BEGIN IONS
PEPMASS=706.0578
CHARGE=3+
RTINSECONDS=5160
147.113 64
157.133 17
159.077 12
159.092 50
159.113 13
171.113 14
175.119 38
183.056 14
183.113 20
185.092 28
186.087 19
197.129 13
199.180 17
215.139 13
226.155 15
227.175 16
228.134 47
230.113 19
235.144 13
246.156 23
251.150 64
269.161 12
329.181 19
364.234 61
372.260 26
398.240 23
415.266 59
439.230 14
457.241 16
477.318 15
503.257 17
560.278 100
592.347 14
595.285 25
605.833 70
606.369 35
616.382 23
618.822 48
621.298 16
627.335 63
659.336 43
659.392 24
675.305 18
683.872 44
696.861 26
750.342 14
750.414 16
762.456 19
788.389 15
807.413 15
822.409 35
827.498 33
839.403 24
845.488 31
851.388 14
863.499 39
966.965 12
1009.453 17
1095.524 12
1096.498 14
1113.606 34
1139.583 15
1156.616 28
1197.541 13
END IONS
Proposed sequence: LHIIEVGTPPTGNQPFPK[Carbamyl]K 85% / none of these 15%
Mods: carbamylation on K18 | Monoisotopic mass: 2115.1477 Da | Matched intensity: 33% | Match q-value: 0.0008 | Protein match: Clathrin heavy chain 1 (CLTC, Q00610) | Residues: 228-246 | Taxon: Homo sapiens | Neutral mass: 2115.152 Da | Stretches of unproven order: L1-H2, E5-G7, P10-Q14, P15-F16, P17-K18
Annotated peaks:
y1 147.11
y3 415.27
y5 659.39
y10 1156.62
y11(2+) 627.34
b2 251.15
b3 364.23
b4 477.32
b7 762.46
b8 863.50
y3-NH3 398.24
y10-NH3 1139.58
y11-NH3(2+) 618.82
b8-H2O 845.49
internal-PPTGNQ 595.29

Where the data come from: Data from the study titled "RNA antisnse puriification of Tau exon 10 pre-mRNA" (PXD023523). This sample is of Homo sapiens origin. Digestion was done with trypsin. Data were collected with HCD fragmentation on Q Exactive HF.